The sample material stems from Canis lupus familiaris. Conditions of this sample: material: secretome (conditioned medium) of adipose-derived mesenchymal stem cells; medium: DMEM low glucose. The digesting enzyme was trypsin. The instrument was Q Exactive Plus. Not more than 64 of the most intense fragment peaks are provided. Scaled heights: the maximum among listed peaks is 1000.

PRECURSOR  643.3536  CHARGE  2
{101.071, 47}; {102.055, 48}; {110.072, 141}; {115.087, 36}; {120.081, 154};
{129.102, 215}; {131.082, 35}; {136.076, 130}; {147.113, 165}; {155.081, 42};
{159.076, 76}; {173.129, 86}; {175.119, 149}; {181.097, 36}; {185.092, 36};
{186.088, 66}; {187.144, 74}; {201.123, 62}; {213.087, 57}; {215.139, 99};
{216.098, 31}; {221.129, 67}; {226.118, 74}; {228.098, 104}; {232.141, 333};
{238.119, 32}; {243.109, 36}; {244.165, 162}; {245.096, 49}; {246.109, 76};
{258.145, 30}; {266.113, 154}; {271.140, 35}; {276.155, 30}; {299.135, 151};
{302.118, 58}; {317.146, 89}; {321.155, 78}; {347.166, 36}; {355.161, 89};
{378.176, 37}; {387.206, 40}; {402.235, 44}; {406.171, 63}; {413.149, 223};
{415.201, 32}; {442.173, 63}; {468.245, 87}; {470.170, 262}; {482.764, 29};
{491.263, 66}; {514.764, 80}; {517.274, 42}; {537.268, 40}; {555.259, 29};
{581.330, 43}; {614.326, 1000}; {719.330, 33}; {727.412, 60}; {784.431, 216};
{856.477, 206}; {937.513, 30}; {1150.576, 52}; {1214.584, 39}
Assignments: 147.11: y1 +K | 276.16: y2 +E | 856.48: y7 | 159.08: b2 +TG | 246.11: b3 +S | 317.15: b4 +A | 129.10: y1-H2O | 258.15: y2-H2O | 228.10: b3-H2O | 299.14: b4-H2O | 131.08: a2 | 101.07: imm(Q) | 102.06: imm(E)
Candidate peptides:
* TGSAIPQELLEK - very high, 99%
Modified residues: none | Formula: C56H96N14O20 | Precursor error: +0.1 ppm | Intensity explained: 20% | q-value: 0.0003 | Precursor neutral mass: 1284.693 Da